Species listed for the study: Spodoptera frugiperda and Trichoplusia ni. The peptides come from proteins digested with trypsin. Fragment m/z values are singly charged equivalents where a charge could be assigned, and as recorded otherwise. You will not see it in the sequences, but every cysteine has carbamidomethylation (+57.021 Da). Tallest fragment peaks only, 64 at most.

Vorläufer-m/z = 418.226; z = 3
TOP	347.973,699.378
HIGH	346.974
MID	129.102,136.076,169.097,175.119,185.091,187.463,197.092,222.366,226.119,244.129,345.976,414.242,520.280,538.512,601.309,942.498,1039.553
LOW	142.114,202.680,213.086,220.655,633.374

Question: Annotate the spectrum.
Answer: 175.119 -> y1; 185.091 -> int. PD-28; 197.092 -> b2-17; 213.086 -> int. PD; 226.119 -> int. PQ; 244.129 -> int. DK; 414.242 -> y7^2; 520.280 -> y9^2; 699.378 -> y6; 942.498 -> y8; 1039.553 -> y9

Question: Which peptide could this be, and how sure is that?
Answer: VNPDKPQEAVR - 99%

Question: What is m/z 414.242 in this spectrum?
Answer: Peak at m/z 414.242, assigned y7^2: the last 7 residues (KPQEAVR), charge 2+.

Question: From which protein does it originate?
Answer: Methenyltetrahydrofolate synthase domain-containing protein (LOC118270291, A0A2H1VFF3, Spodoptera frugiperda), residues 78 to 88 (other genes whose proteins hold it: 2).

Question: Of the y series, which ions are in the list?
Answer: y1, y6, y7, y8 and y9.

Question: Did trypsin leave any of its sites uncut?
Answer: There are none.